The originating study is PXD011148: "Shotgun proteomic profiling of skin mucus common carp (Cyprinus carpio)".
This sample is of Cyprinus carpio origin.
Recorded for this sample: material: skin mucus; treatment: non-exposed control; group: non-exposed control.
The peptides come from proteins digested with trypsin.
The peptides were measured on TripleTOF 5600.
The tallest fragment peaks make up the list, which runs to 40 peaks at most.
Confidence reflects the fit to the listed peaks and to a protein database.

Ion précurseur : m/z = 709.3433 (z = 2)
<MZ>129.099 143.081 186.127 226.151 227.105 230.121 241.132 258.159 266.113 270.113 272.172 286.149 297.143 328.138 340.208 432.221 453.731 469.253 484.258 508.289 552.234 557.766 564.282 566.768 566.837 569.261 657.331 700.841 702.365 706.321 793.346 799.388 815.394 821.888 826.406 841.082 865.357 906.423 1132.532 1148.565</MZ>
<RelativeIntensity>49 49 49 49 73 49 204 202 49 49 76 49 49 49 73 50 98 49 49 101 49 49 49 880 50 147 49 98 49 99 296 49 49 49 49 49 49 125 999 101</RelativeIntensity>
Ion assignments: y2 +PR at 272.17, y4 +HC[Carbamidomethyl] at 569.26, y5 +H at 706.32, y6 +S at 793.35, y9 +PEI at 1132.53, y9^2 at 566.77, y4-NH3 at 552.23, y9-H2O^2 at 557.77, a2 at 258.16, int(PEISH) at 564.28
Candidate sequences:
1. WVPEISHHC[Carbamidomethyl]PR (confident)
Mods: carbamidomethylation on C9
Monoisotopic mass: 1416.6721 Da
Share of listed intensity explained: 59%
Observed mass: 1416.672 Da
Order not shown by the fragments: W1-V2, P3-I5, H8-C9, P10-R11